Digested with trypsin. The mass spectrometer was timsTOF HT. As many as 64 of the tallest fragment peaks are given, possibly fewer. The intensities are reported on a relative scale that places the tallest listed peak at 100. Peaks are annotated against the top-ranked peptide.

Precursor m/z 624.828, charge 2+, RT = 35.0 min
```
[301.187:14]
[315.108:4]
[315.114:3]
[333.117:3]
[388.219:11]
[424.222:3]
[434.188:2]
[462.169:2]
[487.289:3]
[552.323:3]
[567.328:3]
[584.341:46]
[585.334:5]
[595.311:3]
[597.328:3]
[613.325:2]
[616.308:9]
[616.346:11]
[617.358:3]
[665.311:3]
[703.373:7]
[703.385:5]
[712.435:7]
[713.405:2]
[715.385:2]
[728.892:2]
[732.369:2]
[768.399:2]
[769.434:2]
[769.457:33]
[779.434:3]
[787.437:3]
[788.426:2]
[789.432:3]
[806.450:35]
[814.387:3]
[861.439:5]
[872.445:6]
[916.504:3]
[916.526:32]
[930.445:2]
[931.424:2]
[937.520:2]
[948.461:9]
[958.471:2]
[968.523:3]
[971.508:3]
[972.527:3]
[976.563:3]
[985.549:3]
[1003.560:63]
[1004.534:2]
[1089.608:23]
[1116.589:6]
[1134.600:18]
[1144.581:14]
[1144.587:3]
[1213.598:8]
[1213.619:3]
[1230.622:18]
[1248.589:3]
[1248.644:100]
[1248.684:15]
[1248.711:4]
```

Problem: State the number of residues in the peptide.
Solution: 12 amino acid residues.

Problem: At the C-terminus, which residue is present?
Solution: Lysine, i.e. K.

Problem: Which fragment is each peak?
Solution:
301.187 → y3 +PGK
388.219 → y4 +S
487.289 → y5 +V
584.341 → y6 +P
712.435 → y7 +K
769.457 → y8 +G
916.526 → y9 +F
1003.560 → y10 +S
1134.600 → y11 +M
665.311 → b6
948.461 → b9 +PVS
985.549 → y10-H2O
1116.589 → y11-H2O
315.114 → b3-H2O
930.445 → b9-H2O
616.308 → prec-NH3²⁺
1248.644 → prec

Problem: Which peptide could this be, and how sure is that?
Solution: NMSFGKPVSPGK
ID confidence: very high

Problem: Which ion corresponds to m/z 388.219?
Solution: What appears at m/z 388.219 is y4, namely the last 4 residues (SPGK), charge 1+.